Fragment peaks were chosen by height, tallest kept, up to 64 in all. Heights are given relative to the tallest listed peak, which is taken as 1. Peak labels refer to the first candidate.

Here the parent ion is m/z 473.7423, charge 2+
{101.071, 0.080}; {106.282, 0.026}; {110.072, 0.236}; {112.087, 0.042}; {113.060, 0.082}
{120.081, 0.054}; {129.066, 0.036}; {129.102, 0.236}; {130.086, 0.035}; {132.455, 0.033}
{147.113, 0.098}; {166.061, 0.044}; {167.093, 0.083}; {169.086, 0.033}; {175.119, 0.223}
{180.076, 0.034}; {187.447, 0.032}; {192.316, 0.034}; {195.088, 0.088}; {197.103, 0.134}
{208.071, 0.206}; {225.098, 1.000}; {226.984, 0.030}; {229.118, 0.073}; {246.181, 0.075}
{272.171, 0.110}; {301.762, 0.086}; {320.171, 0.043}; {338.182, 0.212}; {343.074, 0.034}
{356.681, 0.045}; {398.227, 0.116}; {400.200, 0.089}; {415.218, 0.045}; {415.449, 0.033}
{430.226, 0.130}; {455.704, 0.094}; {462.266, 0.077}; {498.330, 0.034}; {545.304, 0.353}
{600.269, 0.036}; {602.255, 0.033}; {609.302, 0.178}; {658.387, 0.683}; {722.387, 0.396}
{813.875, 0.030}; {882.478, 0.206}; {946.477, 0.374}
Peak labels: {"110.07": "Imm-H", "112.09": "Imm-R-NH3", "175.12": "y1+", "197.10": "a2+", "225.10": "b2+", "320.17": "b3-H2O+", "338.18": "b3+", "398.23": "y7-CH4SO++", "430.23": "y7++", "462.27": "y4+", "545.30": "y5-CH4SO+", "609.30": "y5+", "658.39": "y6-CH4SO+", "722.39": "y6+", "946.48": "p+"}
Possible sequences:
* SHLM[+15.9949]STVR (confidence 99%)
Modified residues: oxidation on M4
Precursor error: -0.2 ppm
Explained intensity: 65%
Bond coverage: 5 of 7
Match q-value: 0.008
Source protein: Folliculin (FLCN, Q8NFG4)
Organism: Homo sapiens
Precursor neutral mass: 945.470 Da
Stretches of unproven order: S5-V7

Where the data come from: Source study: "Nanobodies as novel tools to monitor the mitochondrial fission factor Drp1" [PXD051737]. Origin (species): Homo sapiens. Sample details: strain: U2OS; material: cell lysate pull-down (bound fraction); extract: nanotrap immunoprecipitation. Enzyme used for proteolysis: trypsin. The mass spectrometer was Q Exactive HF. The peak lists were processed by MaxQuant, which moves fragments of known charge to their 1+ m/z.